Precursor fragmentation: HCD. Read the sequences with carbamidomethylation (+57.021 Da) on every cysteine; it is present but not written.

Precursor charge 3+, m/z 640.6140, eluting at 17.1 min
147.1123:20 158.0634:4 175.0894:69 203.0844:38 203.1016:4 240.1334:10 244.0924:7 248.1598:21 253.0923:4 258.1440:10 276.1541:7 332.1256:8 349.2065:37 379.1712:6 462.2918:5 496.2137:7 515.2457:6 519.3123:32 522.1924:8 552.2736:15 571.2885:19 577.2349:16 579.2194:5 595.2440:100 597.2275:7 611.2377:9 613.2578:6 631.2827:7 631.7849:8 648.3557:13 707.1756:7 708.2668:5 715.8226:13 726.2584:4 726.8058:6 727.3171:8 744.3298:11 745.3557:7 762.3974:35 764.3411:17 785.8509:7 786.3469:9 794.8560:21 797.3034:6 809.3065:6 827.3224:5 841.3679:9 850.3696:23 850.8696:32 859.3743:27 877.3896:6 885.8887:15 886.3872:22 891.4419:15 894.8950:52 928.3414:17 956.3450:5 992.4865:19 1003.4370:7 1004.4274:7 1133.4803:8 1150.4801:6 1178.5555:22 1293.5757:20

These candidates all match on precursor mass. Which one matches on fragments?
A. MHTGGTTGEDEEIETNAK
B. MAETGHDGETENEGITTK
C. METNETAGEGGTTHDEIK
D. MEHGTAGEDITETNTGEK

Candidate B.

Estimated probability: 99%
Ions assigned: [(147.1123, "y1+"), (175.0894, "a2+"), (203.0844, "b2+"), (203.1016, "int. TT"), (244.0924, "int. EN"), (248.1598, "y2+"), (253.0923, "int. HD"), (332.1256, "b3+"), (349.2065, "y3+"), (462.2918, "y4+"), (519.3123, "y5+"), (648.3557, "y6+"), (715.8226, "y13++"), (744.3298, "y14++"), (762.3974, "y7+"), (785.8509, "y15-H2O++"), (786.3469, "y15-NH3++"), (794.8560, "y15++"), (850.3696, "y16-H2O++"), (850.8696, "y16-NH3++"), (859.3743, "y16++"), (885.8887, "y17-H2O++"), (886.3872, "y17-NH3++"), (891.4419, "y8+"), (894.8950, "y17++"), (928.3414, "b9+"), (992.4865, "y9+"), (1178.5555, "y11+"), (1293.5757, "y12+")]